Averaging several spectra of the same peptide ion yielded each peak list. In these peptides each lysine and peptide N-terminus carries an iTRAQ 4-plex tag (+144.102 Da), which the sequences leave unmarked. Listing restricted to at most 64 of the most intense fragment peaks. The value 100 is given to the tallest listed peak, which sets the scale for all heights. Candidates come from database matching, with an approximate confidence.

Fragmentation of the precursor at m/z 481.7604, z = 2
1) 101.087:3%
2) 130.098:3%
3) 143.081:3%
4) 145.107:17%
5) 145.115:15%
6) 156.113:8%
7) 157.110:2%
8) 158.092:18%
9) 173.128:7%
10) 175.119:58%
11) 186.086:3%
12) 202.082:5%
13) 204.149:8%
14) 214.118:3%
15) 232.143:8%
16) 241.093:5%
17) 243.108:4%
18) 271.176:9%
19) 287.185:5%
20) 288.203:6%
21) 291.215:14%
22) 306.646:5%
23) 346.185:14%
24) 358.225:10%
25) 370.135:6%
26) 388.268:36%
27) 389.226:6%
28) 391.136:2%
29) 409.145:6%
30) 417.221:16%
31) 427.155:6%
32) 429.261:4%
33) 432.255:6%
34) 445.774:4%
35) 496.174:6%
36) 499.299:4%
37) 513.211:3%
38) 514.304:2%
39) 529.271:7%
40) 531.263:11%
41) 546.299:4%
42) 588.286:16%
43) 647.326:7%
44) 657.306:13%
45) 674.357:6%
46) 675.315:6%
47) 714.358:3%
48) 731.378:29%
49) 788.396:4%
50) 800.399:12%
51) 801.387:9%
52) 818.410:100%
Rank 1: SGGANGSIR (99%)
Calculated mass: 961.5063 Da | Species: Arabidopsis thaliana | Stretches of unproven order: none
What each peak is: whole tag = 145.107, y1-H2O+ = 157.110, y1-NH3+ = 158.092, y1+ = 175.119, int(AN) = 186.086, a1+ = 204.149, b1+ = 232.143, int(GAN) = 243.108, y2-NH3+ = 271.176, y2+ = 288.203, b3+ = 346.185, a4+ = 389.226, b4+ = 417.221, y4+ = 432.255, y5-NH3+ = 529.271, b5+ = 531.263, y5+ = 546.299, b6+ = 588.286, a7+ = 647.326, b7-H2O+ = 657.306, y7+ = 674.357, b7+ = 675.315, y8-NH3+ = 714.358, y8+ = 731.378, b8+ = 788.396

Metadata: The analysed material came from Arabidopsis thaliana. Spectra were acquired by HCD fragmentation.